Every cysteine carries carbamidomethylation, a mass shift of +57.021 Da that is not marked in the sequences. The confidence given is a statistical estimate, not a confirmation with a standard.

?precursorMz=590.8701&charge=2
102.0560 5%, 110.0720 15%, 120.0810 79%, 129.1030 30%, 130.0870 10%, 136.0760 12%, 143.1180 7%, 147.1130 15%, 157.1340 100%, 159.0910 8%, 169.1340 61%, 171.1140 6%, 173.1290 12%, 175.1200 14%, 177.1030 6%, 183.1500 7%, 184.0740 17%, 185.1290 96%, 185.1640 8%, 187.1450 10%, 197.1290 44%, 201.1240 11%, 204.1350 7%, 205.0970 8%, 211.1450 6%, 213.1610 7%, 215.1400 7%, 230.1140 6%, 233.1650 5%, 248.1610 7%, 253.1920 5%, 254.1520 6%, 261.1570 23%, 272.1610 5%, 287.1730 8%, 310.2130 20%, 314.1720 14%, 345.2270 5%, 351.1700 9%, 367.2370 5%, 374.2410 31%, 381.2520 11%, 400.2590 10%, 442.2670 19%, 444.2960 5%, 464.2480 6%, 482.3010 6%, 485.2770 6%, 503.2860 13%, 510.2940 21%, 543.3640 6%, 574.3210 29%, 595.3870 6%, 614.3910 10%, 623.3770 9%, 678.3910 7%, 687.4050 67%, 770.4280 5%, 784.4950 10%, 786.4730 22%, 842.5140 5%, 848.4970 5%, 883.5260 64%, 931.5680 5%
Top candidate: ALIPVLAELGGK
Posterior probability: 99%
Competing matches: none found
Modified residues: none | Monoisotopic mass: 1179.7227 Da | Mass error: +2.5 ppm | Explained intensity: 69% | Cleavages seen: 10 of 11 | Protein's organism: Neurospora crassa | Order not fixed by the main ion series: A1-L2
Peak identities: 102.0560 immonium E; 129.1030 y1-H2O; 130.0870 y1-NH3; 143.1180 internal-LG-CO; 147.1130 y1; 157.1340 a2; 169.1340 internal-PV-CO; 171.1140 internal-LG; 183.1500 internal-IP-CO; 185.1290 b2; 185.1640 internal-VL-CO; 197.1290 internal-PV; 204.1350 y2; 211.1450 internal-IP; 213.1610 internal-VL; 261.1570 y3; 310.2130 internal-IPV; 314.1720 internal-LAE; 374.2410 y4; 381.2520 internal-PVLA; 442.2670 y9++; 485.2770 y5-H2O; 503.2860 y5; 510.2940 internal-PVLAE; 574.3210 y6; 623.3770 internal-PVLAEL; 687.4050 y7; 786.4730 y8; 883.5260 y9

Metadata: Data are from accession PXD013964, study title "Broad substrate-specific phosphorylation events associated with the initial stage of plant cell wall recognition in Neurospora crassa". The material is from Neurospora crassa. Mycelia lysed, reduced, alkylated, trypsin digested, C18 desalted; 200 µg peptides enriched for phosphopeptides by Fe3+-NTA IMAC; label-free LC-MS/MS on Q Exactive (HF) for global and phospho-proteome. Sample conditions: strain: FGSC 2489; genotype: wild type; medium: Vogel's salts, pre-grown on 2% sucrose; treatment: cellobiose; dose: 0.5%; time: 2 minute. The digesting enzyme was trypsin.